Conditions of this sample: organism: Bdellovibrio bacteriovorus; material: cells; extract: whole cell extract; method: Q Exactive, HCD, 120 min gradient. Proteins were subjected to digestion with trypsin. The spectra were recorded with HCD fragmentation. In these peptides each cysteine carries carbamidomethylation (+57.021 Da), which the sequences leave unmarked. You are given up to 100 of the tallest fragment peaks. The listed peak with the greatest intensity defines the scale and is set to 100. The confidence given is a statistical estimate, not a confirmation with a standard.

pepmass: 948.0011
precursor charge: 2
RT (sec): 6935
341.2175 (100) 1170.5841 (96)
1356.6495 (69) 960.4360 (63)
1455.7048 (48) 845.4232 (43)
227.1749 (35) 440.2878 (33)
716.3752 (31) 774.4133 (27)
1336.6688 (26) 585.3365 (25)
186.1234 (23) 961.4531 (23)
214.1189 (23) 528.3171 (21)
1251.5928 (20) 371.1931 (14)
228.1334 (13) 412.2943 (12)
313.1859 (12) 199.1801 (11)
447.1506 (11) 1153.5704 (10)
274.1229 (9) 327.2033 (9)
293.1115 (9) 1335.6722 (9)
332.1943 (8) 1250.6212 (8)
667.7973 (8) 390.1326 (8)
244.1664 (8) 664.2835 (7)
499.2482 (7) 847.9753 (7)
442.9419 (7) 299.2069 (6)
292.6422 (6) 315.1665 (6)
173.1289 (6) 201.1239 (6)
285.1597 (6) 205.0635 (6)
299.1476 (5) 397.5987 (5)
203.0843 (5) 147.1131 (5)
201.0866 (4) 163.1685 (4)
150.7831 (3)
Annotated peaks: 147.11: y1 | 332.19: y3 | 528.32: y5 | 585.34: y6 | 716.38: y7 | 845.42: y8 | 960.44: y9 | 1170.58: y11 | 1356.65: y13 | 1455.70: y14 | 227.17: b2 | 341.22: b3 | 440.29: b4 | 201.12: y2-NH3 | 315.17: y3-NH3 | 1153.57: y11-NH3 | 199.18: a2 | 412.29: a4 | 186.12: internal NV-CO | 214.12: internal NV | 228.13: internal IN | 313.19: internal NVV | 327.20: internal INV
Best candidate: IINVVGEPIDEMGPVNAK - 0.99
Modified residues: none
Elemental formula: C83H139N21O27S
Calculated monoisotopic mass: 1893.9870 Da
Mass error: +0.3 ppm
Matched intensity: 73%
Cleavages seen: 12 of 17
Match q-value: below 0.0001
Precursor neutral mass: 1893.988 Da
Order not shown by the fragments: G6-E7, P8-I9, P14-V15, N16-A17